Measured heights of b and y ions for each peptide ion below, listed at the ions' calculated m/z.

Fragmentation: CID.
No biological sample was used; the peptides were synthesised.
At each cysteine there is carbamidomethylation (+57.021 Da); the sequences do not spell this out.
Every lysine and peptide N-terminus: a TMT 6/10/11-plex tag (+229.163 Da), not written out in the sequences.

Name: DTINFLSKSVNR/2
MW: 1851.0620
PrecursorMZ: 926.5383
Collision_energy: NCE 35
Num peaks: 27
345.197 80 b1
446.245 60 b2
475.262 40 y4
559.329 50 b3
590.356 20 y8++
647.377 40 y9++
673.372 100 b4
689.411 20 b8++
703.919 20 y10++
732.927 60 b9++
754.443 999 y11++
782.461 50 b10++
820.440 90 b5
832.520 40 y5
839.482 100 b11++
919.552 70 y6
933.524 30 b6
1020.556 30 b7
1032.636 70 y7
1179.705 100 y8
1293.748 140 y9
1377.814 30 b8
1406.832 50 y10
1464.846 20 b9
1507.879 100 y11
1563.915 10 b10
1677.958 80 b11

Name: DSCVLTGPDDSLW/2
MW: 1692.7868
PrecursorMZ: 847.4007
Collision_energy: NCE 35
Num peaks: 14
318.181 125 y2
345.197 62 b1
592.260 125 b3
691.328 624 b4
732.320 812 y6
789.341 687 y7
804.412 999 b5
890.389 812 y8
905.460 937 b6
962.481 187 b7
1003.473 562 y9
1289.588 62 b10
1349.604 62 y12
1489.704 125 b12

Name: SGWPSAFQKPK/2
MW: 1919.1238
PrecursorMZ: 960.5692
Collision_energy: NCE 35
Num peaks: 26
317.202 90 b1
374.224 180 b2
376.276 260 y1
473.328 579 y2
553.360 30 y5++
560.303 599 b3
588.879 30 y6++
632.395 10 y7++
657.356 30 b4
680.921 490 y8++
724.409 260 b9++
744.388 160 b5
772.935 40 b10++
773.961 60 y9++
802.472 200 y10++
815.425 190 b6
830.586 230 y3
962.493 20 b7
1090.552 170 b8
1105.713 230 y5
1176.750 110 y6
1263.782 100 y7
1360.835 999 y8
1447.810 330 b9
1546.915 40 y9
1603.936 50 y10

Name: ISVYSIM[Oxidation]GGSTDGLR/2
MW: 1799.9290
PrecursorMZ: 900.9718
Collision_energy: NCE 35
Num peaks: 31
288.203 10 y2
343.254 310 b1
345.224 999 y3
430.286 260 b2
460.251 70 y4
511.750 100 y10++
529.355 370 b3
555.266 20 y11++
561.299 80 y5
636.798 30 y12++
648.331 70 y6
686.332 30 y13++
692.418 350 b4
705.353 100 y7
729.848 40 y14++
762.374 260 y8
779.450 230 b5
909.409 90 y9
1022.494 70 y10
1039.570 120 b7
1096.591 50 b8
1109.526 180 y11
1153.612 60 b9
1240.645 60 b10
1272.589 300 y12
1341.692 40 b11
1371.657 90 y13
1456.719 769 b12
1458.689 519 y14
1513.741 30 b13
1626.825 120 b14